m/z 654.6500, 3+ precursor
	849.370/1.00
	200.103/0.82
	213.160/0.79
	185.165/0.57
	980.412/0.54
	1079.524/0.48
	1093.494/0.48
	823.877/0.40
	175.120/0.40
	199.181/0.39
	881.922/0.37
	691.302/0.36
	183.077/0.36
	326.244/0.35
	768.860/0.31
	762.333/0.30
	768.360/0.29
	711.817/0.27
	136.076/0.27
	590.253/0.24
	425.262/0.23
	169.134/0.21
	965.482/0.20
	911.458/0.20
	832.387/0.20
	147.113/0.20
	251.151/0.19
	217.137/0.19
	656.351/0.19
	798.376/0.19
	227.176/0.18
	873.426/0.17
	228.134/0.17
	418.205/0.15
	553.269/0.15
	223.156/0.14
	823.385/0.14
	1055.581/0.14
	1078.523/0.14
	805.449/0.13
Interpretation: AQVQLDSDH(+57.02)LEEDIHR
Confidence: strong, 90%
Modifications: carbamidomethylation on H9; Elemental formula: C81H128N26O31; Precursor error: +2.2 ppm; Intensity explained: 32%; Bond coverage: 8 of 15; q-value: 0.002; Order not shown by the fragments: A1-Q2, L5-D8, E11-D13, I14-H15
Peaks accounted for:
mz,ion
200.103,b2+
823.877,y13-NH3++
175.120,y1+
881.922,y14++
183.077,b2-NH3+
768.860,y12++ isotope
768.360,y12++
425.262,y3+
911.458,y7+
832.387,y13++
798.376,y6+
553.269,y8++
823.385,y13-H2O++

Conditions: Organisms in this study: Homo sapiens and Mus musculus. Sample details: strain: hiPSC-derived induced neurons; material: induced neurons; time: 3 weeks; extract: postsynaptic density fraction. Enzyme used for proteolysis: trypsin. Acquisition details: instrument Q Exactive, fragmentation HCD.